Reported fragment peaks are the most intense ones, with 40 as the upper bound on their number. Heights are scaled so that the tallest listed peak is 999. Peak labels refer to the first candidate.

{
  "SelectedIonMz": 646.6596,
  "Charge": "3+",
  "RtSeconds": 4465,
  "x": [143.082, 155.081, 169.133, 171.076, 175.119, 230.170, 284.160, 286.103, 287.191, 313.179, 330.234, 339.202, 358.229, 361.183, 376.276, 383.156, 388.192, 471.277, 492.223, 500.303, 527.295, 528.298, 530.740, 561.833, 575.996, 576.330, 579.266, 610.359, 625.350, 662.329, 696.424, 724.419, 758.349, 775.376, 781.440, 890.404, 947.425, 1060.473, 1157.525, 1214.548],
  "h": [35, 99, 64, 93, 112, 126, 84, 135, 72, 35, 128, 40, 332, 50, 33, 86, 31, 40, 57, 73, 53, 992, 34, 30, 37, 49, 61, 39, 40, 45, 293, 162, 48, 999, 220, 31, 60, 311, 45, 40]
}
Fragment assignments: 175.119 (y1); 361.183 (y3); 492.223 (y4); 662.329 (y6); 775.376 (y7); 388.192 (y7^2); 890.404 (y8); 947.425 (y9); 1060.473 (y10); 530.740 (y10^2); 1157.525 (y11); 579.266 (y11^2); 1214.548 (y12); 287.191 (b1); 358.229 (b2); 471.277 (b3); 528.298 (b4); 625.350 (b5); 724.419 (b6); 781.440 (b7); 758.349 (y7-17); 330.234 (a2); 500.303 (a4); 696.424 (a6); 143.082 (int(P[+15.9949]G-28)); 155.081 (int(GP)); 171.076 (int(P[+15.9949]G)); 284.160 (int(P[+15.9949]GL)); 286.103 (int(P[+15.9949]GD)); 383.156 (int(PP[+15.9949]GD)); 230.170 (whole tag)
Hits:
1. [+229.1629]-GAP[+15.9949]GPVGPP[+15.9949]GDP[+15.9949]GLMGER [0.90]
Formula: C79[13C]4H133N22[15N]O28S; Theoretical neutral mass: 1936.9516 Da; Explained intensity: 93%; Bonds covered: 15 of 17; Protein: Collagen alpha-1(VI) chain (Col6a1, Q04857); Residues: 490-507; Protein's organism: Mus musculus; Measured neutral mass: 1936.957 Da

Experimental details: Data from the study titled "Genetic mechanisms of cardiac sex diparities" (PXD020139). The sample analysed here came from Mus musculus. Hearts lysed with or without subcellular fractionation, reduced (TCEP), alkylated (CAM), methanol/chloroform precipitated, trypsin digested, TMT 10-plex labelled (adult) or label-free (e9.5), StageTip or high-pH reversed-phase fractionated into 10 fractions, LC-MS/MS on Q Exactive HF. The sample: material: heart; mixed conditions: sexes and strains or genotypes in one TMT set; fraction: 3. Enzymatic digestion was performed using trypsin. Run on Q Exactive HF, fragmented with HCD.